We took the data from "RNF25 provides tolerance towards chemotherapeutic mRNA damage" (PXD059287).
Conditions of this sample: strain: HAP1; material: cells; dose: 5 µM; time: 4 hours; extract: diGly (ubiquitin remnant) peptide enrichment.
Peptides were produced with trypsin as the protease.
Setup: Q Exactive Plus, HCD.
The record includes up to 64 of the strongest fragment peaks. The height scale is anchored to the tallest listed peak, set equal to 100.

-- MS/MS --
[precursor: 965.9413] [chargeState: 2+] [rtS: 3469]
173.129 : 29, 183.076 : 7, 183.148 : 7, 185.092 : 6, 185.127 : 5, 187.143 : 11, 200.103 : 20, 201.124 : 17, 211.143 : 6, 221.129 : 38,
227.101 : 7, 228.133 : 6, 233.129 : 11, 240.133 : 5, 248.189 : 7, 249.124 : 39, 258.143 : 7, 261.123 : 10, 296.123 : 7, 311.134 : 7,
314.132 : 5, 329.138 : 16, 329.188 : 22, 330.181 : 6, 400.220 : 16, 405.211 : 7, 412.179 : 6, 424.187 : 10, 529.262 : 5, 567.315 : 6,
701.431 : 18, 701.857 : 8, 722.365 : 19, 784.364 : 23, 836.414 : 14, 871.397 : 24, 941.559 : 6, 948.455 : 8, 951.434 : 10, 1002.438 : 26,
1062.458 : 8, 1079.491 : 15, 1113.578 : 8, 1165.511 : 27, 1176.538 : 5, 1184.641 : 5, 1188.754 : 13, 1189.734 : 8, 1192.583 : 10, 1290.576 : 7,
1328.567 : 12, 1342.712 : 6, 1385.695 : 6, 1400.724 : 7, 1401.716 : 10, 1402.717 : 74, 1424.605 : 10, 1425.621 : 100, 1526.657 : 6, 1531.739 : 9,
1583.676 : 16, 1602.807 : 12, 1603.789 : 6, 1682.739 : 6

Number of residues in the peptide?
It has 16 residues.

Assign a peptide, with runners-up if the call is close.
TFVGTPYYMSPEQMNR[Label:13C(6)15N(4)] - 99%

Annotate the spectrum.
185.127 = y1; 221.129 = a2; 240.133 = internal VGT-18; 249.124 = b2; 258.143 = internal VGT; 296.123 = internal SPE-18; 314.132 = internal SPE; 330.181 = b3-18; 405.211 = b4; 424.187 = internal PYY; 784.364 = y6; 871.397 = y7; 1002.438 = y8; 1165.511 = y9; 1328.567 = y10; 1425.621 = y11; 1526.657 = y12; 1583.676 = y13; 1682.739 = y14

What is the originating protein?
Serine/threonine-protein kinase Nek2 (NEK2, P51955), residues 175 to 190.